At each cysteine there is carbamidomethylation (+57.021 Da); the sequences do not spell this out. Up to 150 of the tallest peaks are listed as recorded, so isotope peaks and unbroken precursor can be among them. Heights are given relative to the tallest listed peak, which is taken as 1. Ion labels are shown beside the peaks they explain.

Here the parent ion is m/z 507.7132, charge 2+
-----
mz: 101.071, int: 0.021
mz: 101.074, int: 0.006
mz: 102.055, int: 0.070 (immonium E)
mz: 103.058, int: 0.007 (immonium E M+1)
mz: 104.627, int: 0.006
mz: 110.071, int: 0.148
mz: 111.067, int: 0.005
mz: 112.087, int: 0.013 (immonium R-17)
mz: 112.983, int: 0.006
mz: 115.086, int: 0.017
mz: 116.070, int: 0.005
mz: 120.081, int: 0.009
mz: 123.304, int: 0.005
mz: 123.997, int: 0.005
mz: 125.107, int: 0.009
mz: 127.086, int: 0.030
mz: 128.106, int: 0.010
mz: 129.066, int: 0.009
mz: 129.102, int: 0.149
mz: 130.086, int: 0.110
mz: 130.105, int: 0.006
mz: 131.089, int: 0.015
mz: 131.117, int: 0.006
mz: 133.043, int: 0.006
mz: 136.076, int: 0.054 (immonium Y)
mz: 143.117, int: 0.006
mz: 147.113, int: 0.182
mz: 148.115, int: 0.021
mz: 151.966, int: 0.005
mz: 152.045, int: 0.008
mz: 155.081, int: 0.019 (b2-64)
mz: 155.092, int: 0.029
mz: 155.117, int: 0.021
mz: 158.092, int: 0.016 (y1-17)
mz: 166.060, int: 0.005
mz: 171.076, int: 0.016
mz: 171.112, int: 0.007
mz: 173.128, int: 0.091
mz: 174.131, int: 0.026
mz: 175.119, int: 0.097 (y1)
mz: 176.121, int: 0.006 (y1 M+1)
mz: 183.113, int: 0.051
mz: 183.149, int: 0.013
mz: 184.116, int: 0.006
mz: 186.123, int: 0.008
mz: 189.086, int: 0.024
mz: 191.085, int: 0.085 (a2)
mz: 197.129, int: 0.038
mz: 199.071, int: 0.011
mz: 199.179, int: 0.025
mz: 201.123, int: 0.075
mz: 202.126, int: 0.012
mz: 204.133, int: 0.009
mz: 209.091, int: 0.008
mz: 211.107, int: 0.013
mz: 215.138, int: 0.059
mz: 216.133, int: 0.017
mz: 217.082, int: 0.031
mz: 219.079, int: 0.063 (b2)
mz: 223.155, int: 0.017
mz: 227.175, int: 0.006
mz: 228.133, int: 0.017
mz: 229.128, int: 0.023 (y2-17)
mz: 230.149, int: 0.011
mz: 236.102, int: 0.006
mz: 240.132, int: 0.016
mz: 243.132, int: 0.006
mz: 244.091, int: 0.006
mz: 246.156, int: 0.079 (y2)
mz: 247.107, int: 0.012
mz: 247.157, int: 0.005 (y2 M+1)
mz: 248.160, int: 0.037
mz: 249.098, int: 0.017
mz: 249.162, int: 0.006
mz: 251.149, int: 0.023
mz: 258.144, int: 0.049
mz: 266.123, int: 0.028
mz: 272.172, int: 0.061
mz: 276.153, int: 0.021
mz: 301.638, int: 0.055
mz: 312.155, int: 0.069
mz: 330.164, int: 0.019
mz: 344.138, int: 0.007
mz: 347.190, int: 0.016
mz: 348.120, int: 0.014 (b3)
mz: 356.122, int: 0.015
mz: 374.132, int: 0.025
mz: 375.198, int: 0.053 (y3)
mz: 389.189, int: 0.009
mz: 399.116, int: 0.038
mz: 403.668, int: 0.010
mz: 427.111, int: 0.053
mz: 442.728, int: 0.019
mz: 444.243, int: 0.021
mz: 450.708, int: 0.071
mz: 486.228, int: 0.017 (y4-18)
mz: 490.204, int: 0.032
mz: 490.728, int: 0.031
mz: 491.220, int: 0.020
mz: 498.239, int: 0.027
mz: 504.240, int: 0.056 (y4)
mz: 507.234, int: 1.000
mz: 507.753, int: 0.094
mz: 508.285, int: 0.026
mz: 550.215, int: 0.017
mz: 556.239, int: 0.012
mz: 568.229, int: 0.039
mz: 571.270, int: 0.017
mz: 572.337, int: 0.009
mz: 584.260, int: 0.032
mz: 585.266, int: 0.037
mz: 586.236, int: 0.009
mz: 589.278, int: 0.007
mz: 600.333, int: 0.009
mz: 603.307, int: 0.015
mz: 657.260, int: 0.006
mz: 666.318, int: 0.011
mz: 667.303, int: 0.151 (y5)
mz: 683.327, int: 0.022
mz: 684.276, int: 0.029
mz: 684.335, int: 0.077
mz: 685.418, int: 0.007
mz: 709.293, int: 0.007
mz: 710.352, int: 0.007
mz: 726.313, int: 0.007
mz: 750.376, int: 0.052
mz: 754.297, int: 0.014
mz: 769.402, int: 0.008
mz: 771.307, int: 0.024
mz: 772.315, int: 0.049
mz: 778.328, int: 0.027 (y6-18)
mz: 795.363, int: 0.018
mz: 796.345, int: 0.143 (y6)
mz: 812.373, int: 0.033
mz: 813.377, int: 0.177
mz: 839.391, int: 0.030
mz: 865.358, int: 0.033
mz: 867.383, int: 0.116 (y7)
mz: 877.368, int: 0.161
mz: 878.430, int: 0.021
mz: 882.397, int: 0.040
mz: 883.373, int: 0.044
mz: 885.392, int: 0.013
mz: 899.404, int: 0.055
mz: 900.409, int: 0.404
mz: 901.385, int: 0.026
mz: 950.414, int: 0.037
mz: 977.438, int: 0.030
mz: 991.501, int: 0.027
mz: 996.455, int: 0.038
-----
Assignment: M[Oxidation]AEYEEAR
Certainty: 99%
Modifications: oxidation on M1; Molecular formula: C41H63N11O17S; Explained intensity: 18%; Precursor neutral mass: 1013.412 Da; Order taken from the database: none

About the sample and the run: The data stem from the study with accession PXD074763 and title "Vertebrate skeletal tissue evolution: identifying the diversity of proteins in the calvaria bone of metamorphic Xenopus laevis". The sample was taken from Xenopus laevis. The sample: material: calvaria bone (frontoparietal); time: stage NF60 (metamorphic tadpole). Enzyme: trypsin. Instrument: Q Exactive HF-X. Processing: isotope clusters collapsed and converted to charge 1; other peaks left as measured.